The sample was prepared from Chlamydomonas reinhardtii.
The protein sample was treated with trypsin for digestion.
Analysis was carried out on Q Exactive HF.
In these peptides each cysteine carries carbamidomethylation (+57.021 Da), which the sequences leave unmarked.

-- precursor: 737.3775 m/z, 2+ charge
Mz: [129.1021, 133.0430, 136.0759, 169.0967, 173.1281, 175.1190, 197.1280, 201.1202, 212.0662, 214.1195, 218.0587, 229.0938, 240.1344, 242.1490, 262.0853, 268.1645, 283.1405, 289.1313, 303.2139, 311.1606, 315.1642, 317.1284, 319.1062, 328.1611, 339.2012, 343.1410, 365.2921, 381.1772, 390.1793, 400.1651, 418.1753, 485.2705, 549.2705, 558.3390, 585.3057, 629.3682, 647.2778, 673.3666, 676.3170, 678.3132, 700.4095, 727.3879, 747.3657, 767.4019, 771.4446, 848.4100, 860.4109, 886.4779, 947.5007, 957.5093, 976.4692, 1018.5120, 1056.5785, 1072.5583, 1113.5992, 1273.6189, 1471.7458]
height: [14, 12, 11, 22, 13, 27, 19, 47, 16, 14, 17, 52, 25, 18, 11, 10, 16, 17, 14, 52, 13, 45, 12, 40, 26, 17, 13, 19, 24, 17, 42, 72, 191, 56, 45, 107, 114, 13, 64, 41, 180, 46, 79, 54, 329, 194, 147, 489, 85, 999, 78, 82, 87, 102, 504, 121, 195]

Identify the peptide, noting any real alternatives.
VTCGVADAAAGGVVAR (confident, 99%)

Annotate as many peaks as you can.
175.1190 -> y1, 558.3390 -> y6, 629.3682 -> y7, 700.4095 -> y8, 771.4446 -> y9, 886.4779 -> y10, 957.5093 -> y11, 1056.5785 -> y12, 1113.5992 -> y13, 1273.6189 -> y14, 201.1202 -> b2, 418.1753 -> b4, 343.1410 -> b3-H2O, 400.1651 -> b4-H2O, 173.1281 -> a2, 390.1793 -> a4, 214.1195 -> AAA internal, 218.0587 -> CG internal, 262.0853 -> TC internal, 317.1284 -> CGV internal, 319.1062 -> TCG internal, 133.0430 -> C(cam) immonium

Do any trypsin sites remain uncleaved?
No missed sites.

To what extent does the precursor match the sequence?
The computed m/z is 737.3776; the error is therefore -0.1 ppm.

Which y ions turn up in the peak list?
y1, y6, y7, y8, y9, y10, y11, y12, y13 and y14.

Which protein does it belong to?
Sucrose phosphatase-like domain-containing protein (CHLRE_36g759647v5, A0A2K3CMV5), residues 289 to 304.